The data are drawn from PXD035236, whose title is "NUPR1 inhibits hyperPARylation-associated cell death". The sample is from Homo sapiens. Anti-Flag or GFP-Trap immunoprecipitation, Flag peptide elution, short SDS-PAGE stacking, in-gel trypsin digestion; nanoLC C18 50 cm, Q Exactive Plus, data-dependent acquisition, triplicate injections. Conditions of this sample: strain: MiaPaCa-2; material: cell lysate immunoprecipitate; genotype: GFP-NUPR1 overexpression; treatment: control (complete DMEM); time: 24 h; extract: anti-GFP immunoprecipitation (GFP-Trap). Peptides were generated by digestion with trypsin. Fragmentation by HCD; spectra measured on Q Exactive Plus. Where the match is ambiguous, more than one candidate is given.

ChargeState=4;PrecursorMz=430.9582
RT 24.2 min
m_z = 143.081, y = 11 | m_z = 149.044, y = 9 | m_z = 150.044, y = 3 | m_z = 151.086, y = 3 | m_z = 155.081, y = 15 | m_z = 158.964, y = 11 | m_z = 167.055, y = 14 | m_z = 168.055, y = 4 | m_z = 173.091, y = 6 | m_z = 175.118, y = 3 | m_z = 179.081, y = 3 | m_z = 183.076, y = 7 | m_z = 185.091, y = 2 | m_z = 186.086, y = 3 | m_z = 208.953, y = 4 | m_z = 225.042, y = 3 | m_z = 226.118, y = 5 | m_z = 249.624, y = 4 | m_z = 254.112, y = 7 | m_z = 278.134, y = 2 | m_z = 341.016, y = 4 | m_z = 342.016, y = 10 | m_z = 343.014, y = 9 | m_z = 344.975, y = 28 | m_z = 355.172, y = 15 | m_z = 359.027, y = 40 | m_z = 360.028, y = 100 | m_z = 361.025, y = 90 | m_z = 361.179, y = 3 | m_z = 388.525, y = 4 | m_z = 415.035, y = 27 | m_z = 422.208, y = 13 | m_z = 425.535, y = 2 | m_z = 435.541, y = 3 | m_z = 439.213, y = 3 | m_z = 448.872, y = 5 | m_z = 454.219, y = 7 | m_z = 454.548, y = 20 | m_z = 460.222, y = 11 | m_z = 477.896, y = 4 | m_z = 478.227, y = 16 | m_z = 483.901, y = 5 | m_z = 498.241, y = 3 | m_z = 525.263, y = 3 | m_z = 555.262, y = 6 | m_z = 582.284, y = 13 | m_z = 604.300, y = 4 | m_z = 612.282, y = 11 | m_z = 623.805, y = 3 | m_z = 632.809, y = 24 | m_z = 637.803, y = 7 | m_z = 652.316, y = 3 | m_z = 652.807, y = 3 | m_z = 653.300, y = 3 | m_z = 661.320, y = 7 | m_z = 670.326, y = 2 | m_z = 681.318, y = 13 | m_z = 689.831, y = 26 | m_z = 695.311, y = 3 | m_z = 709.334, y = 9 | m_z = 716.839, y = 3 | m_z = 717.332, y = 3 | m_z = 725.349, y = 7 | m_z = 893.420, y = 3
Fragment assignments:
* 173.091 = a2
* 175.118 = y1
* 183.076 = b2-H2O
* 249.624 = y3++
* 254.112 = b3-H2O
* 278.134 = y4++
* 355.172 = y6++
* 361.179 = y2
* 388.525 = y10+++
* 422.208 = y11+++
* 454.219 = b14+++
* 460.222 = y12+++
* 483.901 = y13+++
* 498.241 = y3
* 525.263 = y9++
* 555.262 = y4
* 582.284 = y10++
* 612.282 = y5
* 623.805 = y11-H2O++
* 632.809 = y11++
* 681.318 = y12-NH3++
* 689.831 = y12++
* 709.334 = y6
* 716.839 = y13-NH3++
* 725.349 = y13++
* 893.420 = y8
Best match: EAAANTNRPSPGGHE(+57.02)R
Probability: 0.75
Other contenders: EAAANTNRPSPGGH(+57.02)ER [0.15]
The fragments leave the site open.
Protein match: Nuclear protein 1 (NUPR1, O60356)
Position in protein: 49-64
Protein's organism: Homo sapiens